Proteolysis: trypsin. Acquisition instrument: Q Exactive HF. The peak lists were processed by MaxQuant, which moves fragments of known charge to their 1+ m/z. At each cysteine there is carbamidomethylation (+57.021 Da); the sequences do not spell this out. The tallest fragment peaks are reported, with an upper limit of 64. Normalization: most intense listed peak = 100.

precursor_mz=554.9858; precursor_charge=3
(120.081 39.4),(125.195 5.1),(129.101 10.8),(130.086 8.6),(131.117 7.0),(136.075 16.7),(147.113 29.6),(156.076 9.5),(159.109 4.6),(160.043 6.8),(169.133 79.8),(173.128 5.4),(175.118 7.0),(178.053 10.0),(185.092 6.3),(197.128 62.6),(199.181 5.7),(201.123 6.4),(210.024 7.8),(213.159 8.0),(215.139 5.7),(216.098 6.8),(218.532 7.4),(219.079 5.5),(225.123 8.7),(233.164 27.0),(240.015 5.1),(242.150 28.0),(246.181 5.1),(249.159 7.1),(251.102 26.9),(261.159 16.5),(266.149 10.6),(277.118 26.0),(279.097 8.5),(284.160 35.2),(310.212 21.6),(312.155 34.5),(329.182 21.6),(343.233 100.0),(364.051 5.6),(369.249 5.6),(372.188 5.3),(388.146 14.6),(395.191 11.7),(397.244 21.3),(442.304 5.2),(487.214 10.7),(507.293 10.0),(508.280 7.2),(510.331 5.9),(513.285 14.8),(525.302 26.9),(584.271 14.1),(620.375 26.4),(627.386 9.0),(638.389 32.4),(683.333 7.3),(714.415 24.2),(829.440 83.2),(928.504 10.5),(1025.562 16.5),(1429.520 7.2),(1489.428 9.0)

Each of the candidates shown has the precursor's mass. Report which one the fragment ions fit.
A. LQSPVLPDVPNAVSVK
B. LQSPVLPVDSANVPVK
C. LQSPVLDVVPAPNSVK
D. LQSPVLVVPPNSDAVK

B, i.e. LQSPVLPVDSANVPVK.

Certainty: near certain, 99%
Peak assignments: 147.113 = y1 | 246.181 = y2 | 343.233 = y3 | 442.304 = y4 | 627.386 = y6 | 714.415 = y7 | 829.440 = y8 | 928.504 = y9 | 1025.562 = y10 | 513.285 = y10^2+ | 242.150 = b2 | 329.182 = b3 | 525.302 = b5 | 638.389 = b6 | 129.101 = y1-H2O | 130.086 = y1-NH3 | 225.123 = b2-NH3 | 312.155 = b3-NH3 | 507.293 = b5-H2O | 508.280 = b5-NH3 | 620.375 = b6-H2O | 169.133 = int(PV-CO) | 185.092 = int(SP) | 197.128 = int(PV) | 213.159 = int(VL) | 216.098 = int(QS) | 266.149 = int(SPV-H2O) | 284.160 = int(SPV) | 310.212 = int(PVL) | 372.188 = int(SANV) | 388.146 = int(DSAN) | 397.244 = int(SPVL) | 584.271 = int(PVDSAN)